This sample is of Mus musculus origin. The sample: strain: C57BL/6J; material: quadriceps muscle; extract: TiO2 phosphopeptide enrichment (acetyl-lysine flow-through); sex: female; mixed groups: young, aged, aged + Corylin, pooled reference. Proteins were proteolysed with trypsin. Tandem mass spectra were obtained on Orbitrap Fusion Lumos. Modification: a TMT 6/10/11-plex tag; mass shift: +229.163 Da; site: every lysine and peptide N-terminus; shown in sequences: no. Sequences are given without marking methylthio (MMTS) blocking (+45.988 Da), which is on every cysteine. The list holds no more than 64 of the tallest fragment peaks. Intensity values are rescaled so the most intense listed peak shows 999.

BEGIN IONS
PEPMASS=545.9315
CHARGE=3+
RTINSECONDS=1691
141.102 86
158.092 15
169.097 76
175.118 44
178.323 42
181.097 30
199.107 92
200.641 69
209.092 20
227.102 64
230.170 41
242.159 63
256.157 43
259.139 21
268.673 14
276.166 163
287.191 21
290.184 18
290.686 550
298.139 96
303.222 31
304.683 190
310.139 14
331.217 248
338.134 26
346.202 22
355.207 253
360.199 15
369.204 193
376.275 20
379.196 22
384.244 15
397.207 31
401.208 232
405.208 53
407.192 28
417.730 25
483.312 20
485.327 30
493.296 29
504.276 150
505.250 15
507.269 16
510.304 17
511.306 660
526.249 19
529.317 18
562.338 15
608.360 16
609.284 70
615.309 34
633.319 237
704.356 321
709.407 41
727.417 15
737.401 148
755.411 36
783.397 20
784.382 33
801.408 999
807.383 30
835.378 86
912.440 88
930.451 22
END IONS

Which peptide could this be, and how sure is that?
TPT(ph)PEPAEVETR
Match confidence: 95%
Alternative assignments: n/a

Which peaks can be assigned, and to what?
int PA-CO (141.102), y1-NH3 (158.092), int PA (169.097), y1 (175.118), int PE-CO (199.107), int PE-H2O (209.092), int PE (227.102), whole tag (230.170), y2-NH3 (259.139), y2 (276.166), int EPA (298.139), a1 (303.222), b1 (331.217), int PAEV (397.207), y7++ (401.208), y3 (405.208), y4 (504.276), y9-H2O++ (505.250), b3-H3PO4 (511.306), int PAEVE (526.249), b4-H3PO4 (608.360), b3 (609.284), y5-H2O (615.309), y5 (633.319), y6 (704.356), b5-H3PO4 (737.401), y7-H2O (783.397), y7-NH3 (784.382), y7 (801.408), a5 (807.383), b5 (835.378), y8-H2O (912.440), y8 (930.451)